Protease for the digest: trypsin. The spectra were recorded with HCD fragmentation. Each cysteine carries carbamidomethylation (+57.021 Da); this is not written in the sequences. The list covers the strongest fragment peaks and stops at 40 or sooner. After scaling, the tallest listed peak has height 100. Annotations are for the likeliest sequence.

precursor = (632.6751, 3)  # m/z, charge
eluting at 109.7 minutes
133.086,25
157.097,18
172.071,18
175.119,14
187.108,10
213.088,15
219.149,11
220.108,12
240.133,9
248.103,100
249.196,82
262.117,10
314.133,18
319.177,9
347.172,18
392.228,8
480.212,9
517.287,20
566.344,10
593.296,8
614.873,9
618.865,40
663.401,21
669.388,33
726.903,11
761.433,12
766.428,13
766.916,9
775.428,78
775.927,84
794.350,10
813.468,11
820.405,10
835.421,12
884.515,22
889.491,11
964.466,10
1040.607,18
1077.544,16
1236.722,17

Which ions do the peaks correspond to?
175.119: y1 +R
813.468: y6
884.515: y7 +A
1040.607: y9 +GV
1236.722: y11 +PV
618.865: y11^2
669.388: y12^2 +T
726.903: y13^2 +D
775.428: y14^2 +P
517.287: y14^3
248.103: b2 +[Carbamyl]-GF
347.172: b3 +V
766.428: y14-18^2
766.916: y14-17^2
889.491: y16-18^2
220.108: a2
319.177: a3
157.097: VG internal
213.088: PD internal
314.133: PDT internal
775.927: y14^2+i

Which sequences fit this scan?
[Carbamyl]-GFVPDTPVGVAHFLLQR, very strong